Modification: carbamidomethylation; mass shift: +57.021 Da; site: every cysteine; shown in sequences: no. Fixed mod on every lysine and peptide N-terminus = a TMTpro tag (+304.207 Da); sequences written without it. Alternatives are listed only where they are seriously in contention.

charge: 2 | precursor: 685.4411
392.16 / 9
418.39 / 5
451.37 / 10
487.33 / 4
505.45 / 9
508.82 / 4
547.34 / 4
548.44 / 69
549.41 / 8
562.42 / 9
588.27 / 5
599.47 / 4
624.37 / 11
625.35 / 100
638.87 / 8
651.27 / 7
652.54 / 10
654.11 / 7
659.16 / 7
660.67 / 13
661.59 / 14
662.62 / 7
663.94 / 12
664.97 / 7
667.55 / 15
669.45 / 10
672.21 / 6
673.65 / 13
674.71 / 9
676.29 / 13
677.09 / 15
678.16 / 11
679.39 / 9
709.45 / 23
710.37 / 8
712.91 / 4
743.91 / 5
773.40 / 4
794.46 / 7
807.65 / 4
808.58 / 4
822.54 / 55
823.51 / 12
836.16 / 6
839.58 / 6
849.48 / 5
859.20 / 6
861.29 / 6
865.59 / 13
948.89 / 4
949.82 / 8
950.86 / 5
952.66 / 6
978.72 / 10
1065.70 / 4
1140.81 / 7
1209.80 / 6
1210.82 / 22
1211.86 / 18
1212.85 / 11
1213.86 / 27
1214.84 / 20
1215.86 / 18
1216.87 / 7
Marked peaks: y1 = 451.37, y2 = 548.44, y3 = 661.59, y5 = 865.59, y6 = 978.72, b1 = 392.16, b2 = 505.45, b3 = 562.42, b4 = 709.45, b5 = 822.54, b2-H2O = 487.33, precursor-H2O++ = 676.29, y2 13C = 549.41, y3 13C = 662.62, b4 13C = 710.37, b5 13C = 823.51
Assignment: SLGFLPK
Confidence in the match: 98%
Mass error: +3.7 ppm
Explained intensity: 35%
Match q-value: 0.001
Measured neutral mass: 1368.868 Da

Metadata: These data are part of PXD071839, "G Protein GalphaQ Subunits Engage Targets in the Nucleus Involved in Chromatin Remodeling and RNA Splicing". The biological material was derived from Homo sapiens. The protein sample was treated with trypsin for digestion. Measured on Orbitrap Fusion (CID). Fragment tolerance: 0.5 m/z.